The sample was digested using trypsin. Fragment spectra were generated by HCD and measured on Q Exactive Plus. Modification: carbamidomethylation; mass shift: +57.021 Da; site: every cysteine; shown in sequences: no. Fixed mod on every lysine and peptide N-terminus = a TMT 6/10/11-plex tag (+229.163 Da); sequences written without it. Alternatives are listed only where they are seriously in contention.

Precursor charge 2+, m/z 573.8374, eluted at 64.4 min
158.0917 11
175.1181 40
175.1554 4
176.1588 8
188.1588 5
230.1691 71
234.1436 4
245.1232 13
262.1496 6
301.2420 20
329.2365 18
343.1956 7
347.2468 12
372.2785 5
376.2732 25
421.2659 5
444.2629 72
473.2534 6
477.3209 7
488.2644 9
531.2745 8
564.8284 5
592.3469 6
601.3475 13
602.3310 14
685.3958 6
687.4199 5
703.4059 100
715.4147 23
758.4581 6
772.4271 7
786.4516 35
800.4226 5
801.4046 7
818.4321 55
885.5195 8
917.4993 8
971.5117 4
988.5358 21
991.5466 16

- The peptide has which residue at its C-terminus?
  R, that is, arginine.

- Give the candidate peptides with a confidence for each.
  VEGSLAVSR - 0.99

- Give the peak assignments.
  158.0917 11 y1-NH3
175.1181 40 y1
175.1554 4 none
176.1588 8 none
188.1588 5 none
230.1691 71 intact tag
234.1436 4 none
245.1232 13 y2-NH3
262.1496 6 y2
301.2420 20 a1
329.2365 18 b1
343.1956 7 none
347.2468 12 none
372.2785 5 none
376.2732 25 none
421.2659 5 none
444.2629 72 none
473.2534 6 none
477.3209 7 none
488.2644 9 none
531.2745 8 none
564.8284 5 precursor-H2O^2+
592.3469 6 none
601.3475 13 none
602.3310 14 b4
685.3958 6 none
687.4199 5 a5
703.4059 100 none
715.4147 23 b5
758.4581 6 a6
772.4271 7 none
786.4516 35 b6
800.4226 5 y8-H2O
801.4046 7 y8-NH3
818.4321 55 y8
885.5195 8 b7
917.4993 8 none
971.5117 4 none
988.5358 21 none
991.5466 16 none